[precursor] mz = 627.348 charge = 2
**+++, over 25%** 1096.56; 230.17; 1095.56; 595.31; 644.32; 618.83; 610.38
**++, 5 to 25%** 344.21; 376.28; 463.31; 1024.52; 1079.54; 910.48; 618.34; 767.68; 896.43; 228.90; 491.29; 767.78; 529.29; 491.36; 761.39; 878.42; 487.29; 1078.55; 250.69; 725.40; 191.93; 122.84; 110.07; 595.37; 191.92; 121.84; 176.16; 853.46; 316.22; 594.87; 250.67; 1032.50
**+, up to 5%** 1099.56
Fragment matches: 376.28 (y1); 463.31 (y2); 610.38 (y3); 725.40 (y4); 853.46 (y5); 910.48 (y6); 344.21 (b1); 529.29 (b3); 644.32 (b4); 878.42 (b6); 316.22 (a1); 618.34 (precursor-H2O²⁺); 618.83 (precursor-NH3²⁺); 230.17 (intact tag)
Match: (+229.16)-NGQDFSK(+229.16), 99%
Modifications: a TMT 6/10/11-plex tag on the N-terminus and a TMT 6/10/11-plex tag on K7
Elemental formula: C49[13C]8H90N12[15N]2O17
Calculated monoisotopic mass: 1252.6817 Da
Bond coverage: 6 of 6
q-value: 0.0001
Measured neutral mass: 1252.681 Da
Residues whose order the peaks leave open: none

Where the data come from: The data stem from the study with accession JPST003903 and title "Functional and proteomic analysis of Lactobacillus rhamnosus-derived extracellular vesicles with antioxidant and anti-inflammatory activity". The analysed material came from Lacticaseibacillus rhamnosus. Experimental condition: strain: BS-Pro-8 (KCTC 15876BP); material: bacterial vesicles (extracellular vesicles and cell-derived vesicles, pooled); method: TMT 6-plex, nano-LC C18, Orbitrap Exploris 480; tmt channels: extracellular vesicles and cell-derived vesicles. Cleaved with trypsin. Fragmentation mode: HCD.